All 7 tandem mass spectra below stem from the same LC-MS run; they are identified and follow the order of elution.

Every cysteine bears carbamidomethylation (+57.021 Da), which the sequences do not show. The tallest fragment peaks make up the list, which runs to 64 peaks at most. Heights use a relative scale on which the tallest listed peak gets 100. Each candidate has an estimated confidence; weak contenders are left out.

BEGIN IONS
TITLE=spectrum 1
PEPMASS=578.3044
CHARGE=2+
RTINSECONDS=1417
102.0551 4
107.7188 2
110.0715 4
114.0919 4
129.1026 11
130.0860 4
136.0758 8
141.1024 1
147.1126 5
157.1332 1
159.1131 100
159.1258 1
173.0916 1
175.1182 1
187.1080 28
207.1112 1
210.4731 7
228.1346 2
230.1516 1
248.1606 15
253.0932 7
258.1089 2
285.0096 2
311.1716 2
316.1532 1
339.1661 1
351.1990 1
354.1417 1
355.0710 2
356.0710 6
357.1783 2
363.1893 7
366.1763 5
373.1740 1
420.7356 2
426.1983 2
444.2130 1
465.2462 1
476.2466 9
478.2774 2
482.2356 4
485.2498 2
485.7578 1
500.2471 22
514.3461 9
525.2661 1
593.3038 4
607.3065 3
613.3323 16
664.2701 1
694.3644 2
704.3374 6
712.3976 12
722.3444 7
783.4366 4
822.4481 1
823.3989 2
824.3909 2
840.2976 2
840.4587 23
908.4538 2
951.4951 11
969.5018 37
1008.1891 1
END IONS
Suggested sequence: SVEGAVIHDTK
Confidence: 99%
Modifications: none; Order not fixed by the main ion series: S1-V2
Peak labels: a2 (159.1131); y9 (969.5018); b2 (187.1080); y8 (840.4587); y4 (500.2471); y5 (613.3323); y2 (248.1606); y6 (712.3976); y9-H2O (951.4951); y1-H2O (129.1026); y9-H2O 2+ (476.2466); y3 (363.1893); int HD (253.0932); y1 (147.1126); int IHD (366.1763); y7 (783.4366); y4-H2O (482.2356); y1-NH3 (130.0860); Imm-H (110.0715); Imm-E (102.0551); b5-H2O (426.1983); y9 2+ (485.2498); int GAV (228.1346); int VEGA (357.1783); y8 2+ (420.7356); int EGA (258.1089); b9 (908.4538); y2-H2O (230.1516); int HDT (354.1417); y8-H2O (822.4481); b4 (373.1740); int VIHD (465.2462); b3 (316.1532); b6-H2O (525.2661); b5 (444.2130)

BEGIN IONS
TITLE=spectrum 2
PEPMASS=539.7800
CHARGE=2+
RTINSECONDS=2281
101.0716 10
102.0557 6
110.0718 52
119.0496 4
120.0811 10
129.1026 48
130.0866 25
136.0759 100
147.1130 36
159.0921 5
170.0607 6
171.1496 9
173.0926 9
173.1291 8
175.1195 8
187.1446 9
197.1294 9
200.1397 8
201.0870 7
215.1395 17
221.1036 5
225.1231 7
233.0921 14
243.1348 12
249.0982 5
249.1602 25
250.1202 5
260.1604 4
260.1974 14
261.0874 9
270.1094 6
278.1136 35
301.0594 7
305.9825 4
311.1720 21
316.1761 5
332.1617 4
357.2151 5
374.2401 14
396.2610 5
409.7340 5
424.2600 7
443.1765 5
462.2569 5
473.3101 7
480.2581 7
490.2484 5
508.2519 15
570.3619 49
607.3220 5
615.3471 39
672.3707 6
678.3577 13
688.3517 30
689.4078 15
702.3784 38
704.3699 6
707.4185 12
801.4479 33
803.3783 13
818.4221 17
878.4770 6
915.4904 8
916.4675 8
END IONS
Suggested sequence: YNVSPETIR
Confidence: 98%
Modifications: none; Order not fixed by the main ion series: P5-I8
Peak labels: Imm-Y (136.0759); y5 (615.3471); y6 (702.3784); b2 (278.1136); y7 (801.4479); b2-NH3 (261.0874); y1 (175.1195); y8 (915.4904); Imm-E (102.0557); a2 (250.1202)
Apparently also in the isolation window: YLDPESEVK [z=2] - y1 (147.1130); y4 (462.2569); y6 (688.3517); y7 (803.3783); y8 (916.4675)

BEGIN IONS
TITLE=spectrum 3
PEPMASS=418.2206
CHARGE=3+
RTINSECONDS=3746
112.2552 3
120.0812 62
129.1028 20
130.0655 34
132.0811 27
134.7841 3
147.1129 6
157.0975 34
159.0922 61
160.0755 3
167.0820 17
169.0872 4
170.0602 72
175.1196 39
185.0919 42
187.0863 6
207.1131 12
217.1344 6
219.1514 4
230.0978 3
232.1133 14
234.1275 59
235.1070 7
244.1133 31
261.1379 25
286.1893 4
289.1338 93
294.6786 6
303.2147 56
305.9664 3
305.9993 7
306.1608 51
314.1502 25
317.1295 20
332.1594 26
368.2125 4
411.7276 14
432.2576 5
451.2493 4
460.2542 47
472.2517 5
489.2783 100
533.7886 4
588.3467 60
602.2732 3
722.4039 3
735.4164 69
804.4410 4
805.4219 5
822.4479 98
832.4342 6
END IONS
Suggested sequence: WFPSFVGEKR
Confidence: 99%
Modifications: none; Order not fixed by the main ion series: none
Peak labels: y4 (489.2783); y7 (822.4479); y6 (735.4164); Imm-F (120.0812); Imm-W (159.0922); y5 (588.3467); y2 (303.2147); a2 (306.1608); y8 2+ (460.2542); int PS (185.0919); y1 (175.1196); int VG (157.0975); int FPS (332.1594); int FPS-H2O (314.1502); int VG-CO (129.1028); int PS-H2O (167.0820); y7 2+ (411.7276); int SF-CO (207.1131); int SF (235.1070); y5 2+ (294.6786); y7-NH3 (805.4219); y3 (432.2576); y4-NH3 (472.2517); y8-H2O 2+ (451.2493); y2-NH3 (286.1893); y9 2+ (533.7886); y7-H2O (804.4410); y6 2+ (368.2125)

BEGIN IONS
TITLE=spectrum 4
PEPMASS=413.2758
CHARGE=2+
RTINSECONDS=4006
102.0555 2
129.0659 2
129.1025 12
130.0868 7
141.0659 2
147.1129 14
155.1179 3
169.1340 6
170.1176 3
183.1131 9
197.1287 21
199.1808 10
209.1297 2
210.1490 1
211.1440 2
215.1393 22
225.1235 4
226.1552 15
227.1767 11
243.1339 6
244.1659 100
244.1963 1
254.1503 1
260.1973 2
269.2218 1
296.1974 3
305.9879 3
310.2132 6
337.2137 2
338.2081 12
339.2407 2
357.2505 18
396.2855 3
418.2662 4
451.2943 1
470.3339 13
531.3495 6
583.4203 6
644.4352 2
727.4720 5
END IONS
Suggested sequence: ELILIPK
Confidence: 99%
Modifications: none; Order not fixed by the main ion series: E1-L2
Peak labels: y2 (244.1659); a2 (215.1393); y3 (357.2505); y2-H2O (226.1552); y1 (147.1129); y4 (470.3339); y1-H2O (129.1025); b3-H2O (338.2081); int LI (227.1767); int LI-CO (199.1808); y1-NH3 (130.0868); y5 (583.4203); b2 (243.1339); b2-H2O (225.1235); int IP (211.1440); y3-H2O (339.2407); a1 (102.0555); b4-H2O (451.2943)

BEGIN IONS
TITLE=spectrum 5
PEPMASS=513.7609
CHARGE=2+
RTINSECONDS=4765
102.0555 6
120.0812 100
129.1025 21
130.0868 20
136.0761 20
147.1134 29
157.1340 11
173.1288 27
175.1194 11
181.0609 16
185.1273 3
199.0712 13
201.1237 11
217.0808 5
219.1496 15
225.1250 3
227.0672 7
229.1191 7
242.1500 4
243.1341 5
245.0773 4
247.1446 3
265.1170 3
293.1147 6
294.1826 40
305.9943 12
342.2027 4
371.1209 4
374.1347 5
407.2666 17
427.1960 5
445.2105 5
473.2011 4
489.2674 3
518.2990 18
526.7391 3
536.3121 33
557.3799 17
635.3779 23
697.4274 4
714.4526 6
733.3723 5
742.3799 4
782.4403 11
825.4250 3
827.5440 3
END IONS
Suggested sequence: EDFVELFK
Confidence: 99%
Modifications: none; Order not fixed by the main ion series: E1-D2
Peak labels: Imm-F (120.0812); y2 (294.1826); y4 (536.3121); y1 (147.1134); y5 (635.3779); y1-H2O (129.1025); y1-NH3 (130.0868); y4-H2O (518.2990); y3 (407.2666); int FV-CO (219.1496); int VE-CO (201.1237); y6 (782.4403); b2-H2O (227.0672); int VE (229.1191); a1 (102.0555); b3-H2O (374.1347); int EL (243.1341); a2 (217.0808); b2 (245.0773); b4-H2O (473.2011); int VEL (342.2027); int FV (247.1446); int EL-H2O (225.1250)

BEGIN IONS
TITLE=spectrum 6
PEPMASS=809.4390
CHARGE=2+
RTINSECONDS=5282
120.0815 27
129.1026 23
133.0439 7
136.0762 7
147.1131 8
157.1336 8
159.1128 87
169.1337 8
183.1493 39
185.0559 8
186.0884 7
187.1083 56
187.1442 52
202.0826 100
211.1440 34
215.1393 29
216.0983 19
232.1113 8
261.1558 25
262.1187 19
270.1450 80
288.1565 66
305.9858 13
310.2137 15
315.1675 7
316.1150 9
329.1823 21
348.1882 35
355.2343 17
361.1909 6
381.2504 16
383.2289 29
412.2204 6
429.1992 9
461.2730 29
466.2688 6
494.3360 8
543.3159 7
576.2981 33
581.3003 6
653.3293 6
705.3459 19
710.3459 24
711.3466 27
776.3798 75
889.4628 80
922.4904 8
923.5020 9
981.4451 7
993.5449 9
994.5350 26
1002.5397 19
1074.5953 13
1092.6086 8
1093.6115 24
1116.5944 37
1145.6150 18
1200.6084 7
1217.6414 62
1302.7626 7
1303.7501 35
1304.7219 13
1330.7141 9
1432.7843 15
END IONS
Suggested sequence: SVTITNLIAEDLSNK
Confidence: 99%
Modifications: none; Order not fixed by the main ion series: S1-V2
Peak labels: a2 (159.1128); y8 (889.4628); b3-H2O (270.1450); y7 (776.3798); b3 (288.1565); y11 (1217.6414); b2 (187.1083); int TI-CO (187.1442); y10 (1116.5944); y3 (348.1882); y5 (576.2981); y4 (461.2730); int TI (215.1393); b4-H2O (383.2289); y2 (261.1558); y1-H2O (129.1026); int ITN (329.1823); y9 (1002.5397); int TN (216.0983); y6 (705.3459); int IAED (429.1992); y12 (1330.7141); int AED (316.1150); y1 (147.1131); y11-NH3 (1200.6084)
Apparently also in the isolation window: SNIPIVALVGYTNAGK [z=2] - b2 (202.0826); b3 (315.1675); b4 (412.2204); y6 (653.3293); y7 (710.3459); y10 (993.5449); y11 (1092.6086)

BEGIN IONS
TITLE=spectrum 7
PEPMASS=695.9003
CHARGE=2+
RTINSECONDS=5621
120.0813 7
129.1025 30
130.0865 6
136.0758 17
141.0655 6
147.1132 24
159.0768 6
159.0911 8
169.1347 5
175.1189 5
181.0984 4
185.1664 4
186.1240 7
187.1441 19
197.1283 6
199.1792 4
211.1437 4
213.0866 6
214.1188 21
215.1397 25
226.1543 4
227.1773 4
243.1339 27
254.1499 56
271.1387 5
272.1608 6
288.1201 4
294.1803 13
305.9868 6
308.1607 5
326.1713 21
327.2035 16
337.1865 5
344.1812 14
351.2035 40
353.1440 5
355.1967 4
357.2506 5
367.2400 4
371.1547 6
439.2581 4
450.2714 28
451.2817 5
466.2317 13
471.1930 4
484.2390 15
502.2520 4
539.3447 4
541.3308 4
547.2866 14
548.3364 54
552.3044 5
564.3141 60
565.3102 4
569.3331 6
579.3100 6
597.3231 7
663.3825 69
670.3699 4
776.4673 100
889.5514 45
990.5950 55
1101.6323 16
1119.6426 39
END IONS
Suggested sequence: GTIETILVNVGFK
Confidence: 99%
Modifications: none; Order not fixed by the main ion series: G1-T2
Peak labels: y7 (776.4673); y6 (663.3825); y5 (564.3141); b3-H2O (254.1499); y9 (990.5950); y8 (889.5514); y3 (351.2035); y10 (1119.6426); y1-H2O (129.1025); y4 (450.2714); int IE (243.1339); int TI (215.1397); y1 (147.1132); int VN (214.1188); int TIE-H2O (326.1713); int TI-CO (187.1441); int LVN (327.2035); y10-H2O (1101.6323); b5-H2O (484.2390); y5-NH3 (547.2866); int TIE (344.1812); y2 (294.1803); Imm-F (120.0813); int VN-CO (186.1240); b6-H2O (597.3231); y1-NH3 (130.0865); b2 (159.0768); b3 (272.1608); b2-H2O (141.0655); int TI-H2O (197.1283); int NVG (271.1387); b5 (502.2520); int IL-CO (199.1792); int IL (227.1773)

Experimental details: The sample comes from Clostridioides difficile 630. Sample details: strain: 630; material: spores; extract: total spore proteins, urea 8 M. Digestion: trypsin. Setup: Q Exactive HF, HCD.